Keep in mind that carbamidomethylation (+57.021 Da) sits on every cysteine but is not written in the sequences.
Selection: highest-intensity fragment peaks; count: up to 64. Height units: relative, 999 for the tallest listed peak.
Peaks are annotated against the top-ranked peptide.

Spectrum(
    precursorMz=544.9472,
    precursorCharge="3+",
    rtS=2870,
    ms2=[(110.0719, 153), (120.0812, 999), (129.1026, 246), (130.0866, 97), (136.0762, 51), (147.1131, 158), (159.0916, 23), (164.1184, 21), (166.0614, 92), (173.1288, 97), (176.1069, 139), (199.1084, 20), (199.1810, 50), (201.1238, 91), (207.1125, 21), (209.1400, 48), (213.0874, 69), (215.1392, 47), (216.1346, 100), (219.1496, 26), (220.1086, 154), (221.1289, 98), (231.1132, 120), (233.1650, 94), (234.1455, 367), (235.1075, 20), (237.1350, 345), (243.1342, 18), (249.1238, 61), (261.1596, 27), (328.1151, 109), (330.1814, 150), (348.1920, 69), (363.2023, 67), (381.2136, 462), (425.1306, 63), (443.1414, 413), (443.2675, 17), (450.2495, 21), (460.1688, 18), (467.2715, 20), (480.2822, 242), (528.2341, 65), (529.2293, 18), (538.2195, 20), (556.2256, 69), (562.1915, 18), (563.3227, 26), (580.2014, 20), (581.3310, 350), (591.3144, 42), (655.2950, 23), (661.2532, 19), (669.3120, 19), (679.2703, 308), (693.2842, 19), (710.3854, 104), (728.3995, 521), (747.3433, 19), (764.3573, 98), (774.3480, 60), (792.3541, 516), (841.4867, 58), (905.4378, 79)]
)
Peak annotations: 147.1131 [y1 +K], 234.1455 [y2 +S], 381.2136 [y3 +F], 480.2822 [y4 +V], 581.3310 [y5 +T], 728.3995 [y6 +F], 841.4867 [y7 +L], 237.1350 [b2 +VH], 679.2703 [b6], 792.3541 [b7 +L], 905.4378 [b8 +L], 129.1026 [y1-H2O], 130.0866 [y1-NH3], 216.1346 [y2-H2O], 363.2023 [y3-H2O], 563.3227 [y5-H2O], 710.3854 [y6-H2O], 661.2532 [b6-H2O], 774.3480 [b7-H2O], 209.1400 [a2], 764.3573 [a7], 173.1288 [int(TV-CO)], 201.1238 [int(TV)], 207.1125 [int(FS-CO)], 213.0874 [int(PD)], 221.1289 [int(FT-CO)], 231.1132 [int(FT-H2O)], 233.1650 [int(LF-CO)], 235.1075 [int(FS)], 249.1238 [int(FT)], 261.1596 [int(LF)], 328.1151 [int(PDD)], 330.1814 [int(FTV-H2O)], 348.1920 [int(FTV)], 443.1414 [int(PDDD)], 556.2256 [int(PDDDL)], 669.3120 [int(PDDDLL)], 110.0719 [H immonium], 120.0812 [F immonium]
Peptide: VHPDDDLLFTVFSK
Confidence: firm, 99%
Modifications: none; Elemental formula: C76H113N17O23; Calculated mass: 1631.8195 Da; Error: +0.2 ppm; Backbone bonds with an ion: 9 of 13; From protein: Plexin-A4 (PLXNA4, Q9HCM2); Precursor neutral mass: 1631.820 Da; Residues the ladder does not order: V1-H2, P3-D6

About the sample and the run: Biological source: Homo sapiens. Fragmentation | HCD.